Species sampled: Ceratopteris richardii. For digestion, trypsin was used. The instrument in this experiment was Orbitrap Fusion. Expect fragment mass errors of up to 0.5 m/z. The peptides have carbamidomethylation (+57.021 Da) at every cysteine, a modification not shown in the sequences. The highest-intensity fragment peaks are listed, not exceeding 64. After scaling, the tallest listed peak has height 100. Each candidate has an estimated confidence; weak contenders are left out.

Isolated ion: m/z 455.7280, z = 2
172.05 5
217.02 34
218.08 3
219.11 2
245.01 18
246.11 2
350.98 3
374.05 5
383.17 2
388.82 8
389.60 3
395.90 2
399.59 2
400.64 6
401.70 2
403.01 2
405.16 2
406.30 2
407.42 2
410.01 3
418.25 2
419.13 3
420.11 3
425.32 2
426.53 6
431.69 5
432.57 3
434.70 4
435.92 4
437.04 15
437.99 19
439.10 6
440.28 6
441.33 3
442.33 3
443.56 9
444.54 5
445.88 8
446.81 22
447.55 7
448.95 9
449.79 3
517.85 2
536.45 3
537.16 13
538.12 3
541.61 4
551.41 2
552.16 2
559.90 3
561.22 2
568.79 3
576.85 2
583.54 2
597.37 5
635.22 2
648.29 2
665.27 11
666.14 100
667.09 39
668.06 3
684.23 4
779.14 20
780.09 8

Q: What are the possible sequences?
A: MIEWFGK
Reliability: probable, 90%

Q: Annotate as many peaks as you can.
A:
m/z 217.02: a2
m/z 245.01: b2
m/z 374.05: b3
m/z 446.81: precursor-18(2+)
m/z 537.16: y4
m/z 538.12: y4 isotope
m/z 648.29: y5-18
m/z 666.14: y5
m/z 667.09: y5 isotope
m/z 779.14: y6
m/z 780.09: y6 isotope